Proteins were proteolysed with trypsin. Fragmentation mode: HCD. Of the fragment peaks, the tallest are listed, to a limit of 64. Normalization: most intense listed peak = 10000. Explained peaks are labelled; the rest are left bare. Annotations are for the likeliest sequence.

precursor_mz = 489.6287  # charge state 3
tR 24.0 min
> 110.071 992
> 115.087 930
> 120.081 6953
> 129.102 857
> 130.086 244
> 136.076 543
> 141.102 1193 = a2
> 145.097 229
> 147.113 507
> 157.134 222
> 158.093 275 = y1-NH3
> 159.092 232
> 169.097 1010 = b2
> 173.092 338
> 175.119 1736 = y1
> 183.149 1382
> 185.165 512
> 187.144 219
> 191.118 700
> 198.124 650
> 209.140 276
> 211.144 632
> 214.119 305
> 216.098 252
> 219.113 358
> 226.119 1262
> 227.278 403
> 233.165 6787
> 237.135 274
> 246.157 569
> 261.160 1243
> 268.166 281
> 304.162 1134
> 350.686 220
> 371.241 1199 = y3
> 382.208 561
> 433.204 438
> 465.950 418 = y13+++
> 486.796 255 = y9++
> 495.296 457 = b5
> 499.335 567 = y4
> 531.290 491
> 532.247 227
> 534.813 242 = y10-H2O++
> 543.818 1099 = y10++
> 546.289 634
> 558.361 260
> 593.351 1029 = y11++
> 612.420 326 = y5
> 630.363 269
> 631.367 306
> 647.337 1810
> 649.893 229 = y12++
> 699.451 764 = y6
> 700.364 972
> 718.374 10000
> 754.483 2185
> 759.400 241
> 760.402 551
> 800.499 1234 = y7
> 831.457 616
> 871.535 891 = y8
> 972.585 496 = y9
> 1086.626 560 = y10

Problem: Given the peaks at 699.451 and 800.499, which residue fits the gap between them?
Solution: The observed gap, 101.048, agrees with the residue mass of threonine (T), 101.048.

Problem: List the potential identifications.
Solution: APIVNTATSLKPVR
Match confidence: 0.99
Other possibilities: none in contention